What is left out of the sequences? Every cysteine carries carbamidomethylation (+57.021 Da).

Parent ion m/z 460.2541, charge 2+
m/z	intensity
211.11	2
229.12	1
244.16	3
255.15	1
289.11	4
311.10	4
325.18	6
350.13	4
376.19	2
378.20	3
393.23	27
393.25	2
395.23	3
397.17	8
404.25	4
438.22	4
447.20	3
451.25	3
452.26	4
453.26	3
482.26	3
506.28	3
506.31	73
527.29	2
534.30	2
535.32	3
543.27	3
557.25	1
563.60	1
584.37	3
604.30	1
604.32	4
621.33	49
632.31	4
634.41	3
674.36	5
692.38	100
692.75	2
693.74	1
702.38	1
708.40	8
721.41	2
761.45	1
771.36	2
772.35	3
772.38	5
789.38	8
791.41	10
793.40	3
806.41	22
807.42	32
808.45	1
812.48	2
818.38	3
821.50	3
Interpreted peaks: 393.23: y3; 506.31: y4; 621.33: y5; 692.38: y6; 806.41: y7; 527.29: b5; 674.36: b6; 376.19: y3-NH3; 604.30: y5-NH3; 789.38: y7-NH3; 211.11: b2-NH3; 397.17: b4-NH3; 451.25: parent-H2O^2+
Suggested sequence: LNADLFAR
Match confidence: 0.99
Elemental formula: C41H66N12O12; Theoretical neutral mass: 918.4923 Da; Backbone bonds with an ion: 6 of 7; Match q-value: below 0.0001; Precursor neutral mass: 918.494 Da; Residues the ladder does not order: A7-R8

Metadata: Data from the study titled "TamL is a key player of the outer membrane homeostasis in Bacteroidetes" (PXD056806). In terms of species, the sample is from Flavobacterium johnsoniae. Sample details: medium: CYE medium. Proteins were digested with trypsin. Instrument | timsTOF Pro.